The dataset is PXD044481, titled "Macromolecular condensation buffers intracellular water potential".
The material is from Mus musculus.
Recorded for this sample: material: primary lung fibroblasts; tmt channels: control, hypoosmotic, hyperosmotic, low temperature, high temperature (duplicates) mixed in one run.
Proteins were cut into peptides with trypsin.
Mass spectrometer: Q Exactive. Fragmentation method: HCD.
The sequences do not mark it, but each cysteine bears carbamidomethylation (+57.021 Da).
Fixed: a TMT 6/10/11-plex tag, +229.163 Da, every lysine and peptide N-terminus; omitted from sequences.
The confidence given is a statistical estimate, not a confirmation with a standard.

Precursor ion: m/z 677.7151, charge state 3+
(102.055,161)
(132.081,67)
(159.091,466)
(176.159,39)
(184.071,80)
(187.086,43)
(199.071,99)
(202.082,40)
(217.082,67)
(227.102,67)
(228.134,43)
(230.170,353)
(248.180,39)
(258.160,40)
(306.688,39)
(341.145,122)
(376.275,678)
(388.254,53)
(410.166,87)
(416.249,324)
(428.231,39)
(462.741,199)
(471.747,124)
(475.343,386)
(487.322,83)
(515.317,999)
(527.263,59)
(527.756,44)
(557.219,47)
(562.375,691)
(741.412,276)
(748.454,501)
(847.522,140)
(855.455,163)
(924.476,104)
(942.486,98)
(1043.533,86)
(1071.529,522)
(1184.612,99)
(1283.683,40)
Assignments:
  376.275 y1 +K
  475.343 y2 +V
  562.375 y3 +S
  748.454 y4 +W
  847.522 y5 +V
  416.249 b1 +W
  515.317 b2 +V
  741.412 b4 +PE
  855.455 b5 +N
  942.486 b6 +S
  1071.529 b7 +E
  1184.612 b8 +I
  1283.683 b9 +V
  924.476 b6-18
  388.254 a1
  487.322 a2
  1043.533 a7
  184.071 internal NS-18
  199.071 internal SE-18
  202.082 internal NS
  217.082 internal SE
  227.102 internal PE
  341.145 internal PEN
  557.219 internal PENSE
  102.055 imm. E
  159.091 imm. W
  230.170 tag ion
Top candidate: WVPENSEIVWSVK
Confidence: 0.99
Mods: only the fixed ones
Chemical formula: C90[13C]8H149N19[15N]2O25
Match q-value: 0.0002
From protein: AP-1 complex subunit mu-1 (Ap1m1, P35585)
Position in protein: 334-346